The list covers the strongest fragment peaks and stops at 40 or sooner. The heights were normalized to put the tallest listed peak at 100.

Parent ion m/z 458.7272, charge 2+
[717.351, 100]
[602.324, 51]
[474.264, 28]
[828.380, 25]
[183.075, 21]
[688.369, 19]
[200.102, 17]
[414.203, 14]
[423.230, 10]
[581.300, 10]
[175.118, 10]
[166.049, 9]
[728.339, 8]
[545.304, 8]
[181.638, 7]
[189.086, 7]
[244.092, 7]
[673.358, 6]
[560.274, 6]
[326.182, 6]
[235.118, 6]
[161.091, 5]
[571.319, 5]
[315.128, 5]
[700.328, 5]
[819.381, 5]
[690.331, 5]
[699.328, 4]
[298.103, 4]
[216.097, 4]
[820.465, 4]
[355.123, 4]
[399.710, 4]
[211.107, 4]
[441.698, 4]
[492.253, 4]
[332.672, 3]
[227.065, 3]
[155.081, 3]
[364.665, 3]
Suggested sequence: AQDGAGIER (0.99)
Modified residues: none
Formula: C36H61N13O15
Calculated mass: 915.4410 Da
Error: -1.3 ppm
Bonds covered: 5 of 8
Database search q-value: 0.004
Source protein: Large ribosomal subunit protein uL3 (RPL3, P14126)
Position in protein: 138-146
Organism: Saccharomyces cerevisiae
Peptide ends: one end was not made by the enzyme
Order not shown by the fragments: A1-Q2, G6-E8
Fragment assignments:
717.351 → y7
602.324 → y6
474.264 → y4
828.380 → y8-NH3
183.075 → b2-NH3
200.102 → b2
414.203 → y8-H2O++
175.118 → y1
545.304 → y5
244.092 → internal QD
315.128 → b3
700.328 → y7-NH3
298.103 → b3-NH3
216.097 → internal QD-CO
355.123 → b4-NH3

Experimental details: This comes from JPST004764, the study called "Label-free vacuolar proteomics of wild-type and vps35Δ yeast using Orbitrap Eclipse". In terms of species, the sample is from Saccharomyces cerevisiae. The digestion used trypsin. Instrument: Orbitrap Eclipse, HCD.